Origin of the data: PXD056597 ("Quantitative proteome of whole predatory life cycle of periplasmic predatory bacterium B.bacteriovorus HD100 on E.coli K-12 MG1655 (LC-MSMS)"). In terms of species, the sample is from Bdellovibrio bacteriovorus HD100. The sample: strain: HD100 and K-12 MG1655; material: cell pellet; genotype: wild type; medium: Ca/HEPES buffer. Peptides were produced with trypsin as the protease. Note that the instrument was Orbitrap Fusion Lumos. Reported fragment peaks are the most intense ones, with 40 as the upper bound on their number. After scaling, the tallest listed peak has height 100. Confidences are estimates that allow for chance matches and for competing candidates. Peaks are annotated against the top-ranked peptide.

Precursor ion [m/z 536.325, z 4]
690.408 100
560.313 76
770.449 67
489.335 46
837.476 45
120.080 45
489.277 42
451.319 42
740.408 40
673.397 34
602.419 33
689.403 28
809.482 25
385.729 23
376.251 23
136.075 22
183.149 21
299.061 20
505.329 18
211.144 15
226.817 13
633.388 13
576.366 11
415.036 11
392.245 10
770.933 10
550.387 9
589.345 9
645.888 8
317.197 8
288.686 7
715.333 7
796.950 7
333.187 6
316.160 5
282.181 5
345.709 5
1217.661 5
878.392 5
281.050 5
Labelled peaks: imm(Y) (136.075); b1 (376.251); y1 (451.319); b2 (489.335); y2 (550.387); y7++ (589.345); b3 (602.419); y8++ (645.888); y9++ (689.403); b10++ (740.408); y10++ (770.933); b11++ (796.950); b12-H2O++ (837.476)
Suggested sequence: [+304.2071]-ALLYSINREDLVK[+304.2071]
P(correct): 99%
Not ruled out: none
PTMs: a TMTpro tag on the N-terminus and a TMTpro tag on K13 | Elemental formula: C85[13C]14H166N20[15N]4O27 | Explained intensity: 35% | Backbone bonds with an ion: 9 of 12 | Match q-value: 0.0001 | From protein: ABC transporter, substrate binding protein (appA, Q6ML31) | Organism: Bdellovibrio bacteriovorus | Order taken from the database: N7-D10
Another precursor seems to contribute: [+304.2071]-SIAGGFPLAGVTGR (3+, m/z 536.31): y3 (333.187); y5 (489.277); b2 (505.329); y6 (560.313); b3 (576.366); b4 (633.388); y7 (673.397); b5 (690.408); y8 (770.449)